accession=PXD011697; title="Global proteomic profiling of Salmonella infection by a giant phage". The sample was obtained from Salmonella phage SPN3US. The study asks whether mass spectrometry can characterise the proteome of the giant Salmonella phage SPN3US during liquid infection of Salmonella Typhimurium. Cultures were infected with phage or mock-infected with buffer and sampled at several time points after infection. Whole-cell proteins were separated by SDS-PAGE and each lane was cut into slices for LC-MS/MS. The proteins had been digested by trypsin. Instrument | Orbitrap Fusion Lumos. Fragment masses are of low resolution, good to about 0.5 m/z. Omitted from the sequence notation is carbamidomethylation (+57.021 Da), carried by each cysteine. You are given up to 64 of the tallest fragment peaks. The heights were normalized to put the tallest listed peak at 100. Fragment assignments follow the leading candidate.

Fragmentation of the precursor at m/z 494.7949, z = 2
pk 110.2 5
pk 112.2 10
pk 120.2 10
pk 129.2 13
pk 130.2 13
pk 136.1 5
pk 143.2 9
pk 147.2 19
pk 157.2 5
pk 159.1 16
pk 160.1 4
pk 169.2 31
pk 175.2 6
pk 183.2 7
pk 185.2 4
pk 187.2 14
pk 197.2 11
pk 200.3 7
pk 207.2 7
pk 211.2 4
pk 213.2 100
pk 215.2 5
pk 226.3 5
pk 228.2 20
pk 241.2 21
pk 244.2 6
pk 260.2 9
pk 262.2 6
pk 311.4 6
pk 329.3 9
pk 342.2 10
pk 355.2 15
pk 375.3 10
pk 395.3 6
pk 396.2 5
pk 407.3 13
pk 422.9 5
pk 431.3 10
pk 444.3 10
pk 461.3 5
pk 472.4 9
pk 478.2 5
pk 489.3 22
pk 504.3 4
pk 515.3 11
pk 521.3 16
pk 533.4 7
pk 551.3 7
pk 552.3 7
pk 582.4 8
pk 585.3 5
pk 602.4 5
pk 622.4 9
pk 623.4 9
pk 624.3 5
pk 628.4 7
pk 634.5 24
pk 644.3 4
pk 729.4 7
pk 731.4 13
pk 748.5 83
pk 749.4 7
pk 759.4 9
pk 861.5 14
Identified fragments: 147.2: y1 | 260.2: y2 | 407.3: y3 | 521.3: y4 | 634.5: y5 | 748.5: y6 | 861.5: y7 | 431.3: y7++ | 241.2: b2 | 355.2: b3 | 582.4: b5 | 729.4: b6 | 129.2: y1-H2O | 504.3: y4-NH3 | 731.4: y6-NH3 | 213.2: a2 | 120.2: imm(F) | 749.4: y6 iso1
Leading candidate: (+26)-TLNLNFIK
Certainty: highly likely, 85%
Alternatives: none of these - less likely, 15%
Mods: an acetaldehyde adduct on the N-terminus | Calculated mass: 987.5753 Da | Share of listed intensity explained: 50% | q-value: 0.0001 | Measured neutral mass: 987.575 Da | Stretches of unproven order: none